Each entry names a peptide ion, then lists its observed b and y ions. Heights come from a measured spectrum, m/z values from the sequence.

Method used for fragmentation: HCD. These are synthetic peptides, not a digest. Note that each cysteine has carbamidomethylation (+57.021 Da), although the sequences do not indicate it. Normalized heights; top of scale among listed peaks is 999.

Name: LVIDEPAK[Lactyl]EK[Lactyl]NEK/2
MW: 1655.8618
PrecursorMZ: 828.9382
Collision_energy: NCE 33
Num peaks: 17
147.11 99 y1
213.16 668 b2
276.16 29 y2
326.24 79 b3
390.20 55 y3
441.27 79 b4
460.24 37 y6 2+
495.76 39 y7 2+
544.29 320 y8 2+
590.31 194 y4
719.36 202 y5
919.47 142 y6
990.51 112 y7
1087.56 999 y8
1216.61 136 y9
1331.63 311 y10
1444.72 152 y11

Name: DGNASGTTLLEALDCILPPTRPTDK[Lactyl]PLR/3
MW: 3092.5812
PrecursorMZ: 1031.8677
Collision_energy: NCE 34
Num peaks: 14
173.06 131 b2
175.12 240 y1
287.10 284 b3
288.20 53 y2
358.14 107 b4
385.26 52 y3
445.17 54 b5
502.19 26 b6
585.37 999 y4
675.38 707 y11 2+
731.92 128 y12 2+
788.46 60 y13 2+
898.50 65 y7
1325.22 172 y23 2+

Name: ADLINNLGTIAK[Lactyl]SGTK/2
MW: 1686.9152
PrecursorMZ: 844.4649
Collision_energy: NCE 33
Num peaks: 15
147.11 119 y1
187.07 133 b2
248.16 35 y2
300.16 999 b3
305.18 101 y3
392.21 341 y4
413.24 69 b4
592.33 317 y5
663.37 446 y6
771.41 39 b15 2+
776.45 215 y7
877.50 137 y8
934.52 789 y9
1047.60 411 y10
1161.65 182 y11

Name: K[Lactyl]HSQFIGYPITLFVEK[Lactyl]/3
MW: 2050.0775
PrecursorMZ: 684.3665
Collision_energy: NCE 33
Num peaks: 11
110.07 409 y1 2+
277.14 46 b4 2+
338.18 485 b2
425.21 136 b3
435.73 53 b7 2+
517.26 39 b8 2+
553.27 181 b4
700.34 681 b5
813.43 355 b6
870.45 999 b7
1033.51 376 b8

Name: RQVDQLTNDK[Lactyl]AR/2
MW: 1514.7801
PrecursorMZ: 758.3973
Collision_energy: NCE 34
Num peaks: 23
175.12 382 y1
246.16 52 y2
285.17 56 b2
384.24 61 b3
446.27 729 y3
499.26 999 b4
535.76 15 b9 2+
561.30 47 y4
627.32 87 b5
671.34 37 b11 2+
675.34 56 y5
740.40 90 b6
776.39 83 y6
841.45 77 b7
889.47 69 y7
955.50 58 b8
1017.53 748 y8
1070.52 717 b9
1132.56 139 y9
1231.63 120 y10
1270.64 70 b10
1341.68 161 b11
1359.69 233 y11

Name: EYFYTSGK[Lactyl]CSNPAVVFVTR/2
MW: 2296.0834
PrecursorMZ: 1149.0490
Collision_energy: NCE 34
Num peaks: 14
175.12 296 y1
276.17 226 y2
293.11 693 b2
375.24 273 y3
440.18 255 b3
522.30 743 y4
603.24 44 b4
621.37 699 y5
720.44 148 y6
791.48 68 y7
888.53 999 y8
1002.57 231 y9
1089.61 427 y10
1506.77 181 y13

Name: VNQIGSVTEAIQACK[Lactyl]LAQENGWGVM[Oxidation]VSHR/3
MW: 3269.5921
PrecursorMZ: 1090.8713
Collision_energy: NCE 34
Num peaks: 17
175.12 999 y1
214.12 535 b2
312.18 412 y2
342.18 865 b3
399.21 741 y3
498.28 964 y4
645.31 580 y5
744.38 140 y6
801.40 708 y7
987.48 352 y8
1015.98 352 y17 2+
1044.50 562 y9
1080.01 151 y18 2+
1158.55 539 y10
1264.12 163 b23 2+
1387.17 336 b25 2+
1959.92 210 y16

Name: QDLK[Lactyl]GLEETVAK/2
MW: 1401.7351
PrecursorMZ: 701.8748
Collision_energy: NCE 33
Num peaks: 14
147.11 679 y1
218.15 193 y2
244.09 946 b2
317.22 68 y3
357.18 150 b3
418.27 104 y4
523.79 352 y9 2+
547.31 57 y5
637.85 295 y11 2+
676.35 104 y6
789.44 62 y7
846.46 349 y8
1046.57 999 y9
1274.68 156 y11

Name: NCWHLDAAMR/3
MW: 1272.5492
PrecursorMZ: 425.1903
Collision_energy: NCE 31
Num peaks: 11
175.12 795 y1
306.16 317 y2
377.20 269 y3
407.21 999 y7 2+
448.23 659 y4
500.25 392 y8 2+
563.26 641 y5
580.26 336 y9 2+
676.34 749 y6
711.30 63 b5
813.40 202 y7

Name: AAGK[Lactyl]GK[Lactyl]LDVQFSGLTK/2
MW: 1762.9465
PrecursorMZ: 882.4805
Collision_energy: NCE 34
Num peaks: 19
143.08 318 b2
147.11 189 y1
200.10 88 b3
248.16 360 y2
361.24 62 y3
400.22 268 b4
418.27 323 y4
457.24 145 b5
505.30 582 y5
652.37 496 y6
654.36 80 y11 2+
657.36 168 b6
780.43 318 y7
879.49 400 y8
885.47 57 b8
994.52 680 y9
1107.60 865 y10
1307.72 242 y11
1364.74 999 y12

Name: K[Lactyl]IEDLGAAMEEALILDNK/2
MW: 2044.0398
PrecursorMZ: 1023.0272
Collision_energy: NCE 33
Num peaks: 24
147.11 316 y1
261.16 624 y2
314.21 983 b2
376.18 369 y3
443.25 510 b3
489.27 918 y4
558.28 833 b4
602.35 617 y5
671.36 74 b5
715.43 344 y6
786.47 225 y7
799.42 93 b7
870.46 117 b8
915.51 91 y8
1001.50 83 b9
1044.56 317 y9
1175.60 436 y10
1246.63 596 y11
1317.67 282 y12
1374.69 999 y13
1487.78 207 y14
1602.80 199 y15
1731.85 230 y16
1844.93 79 y17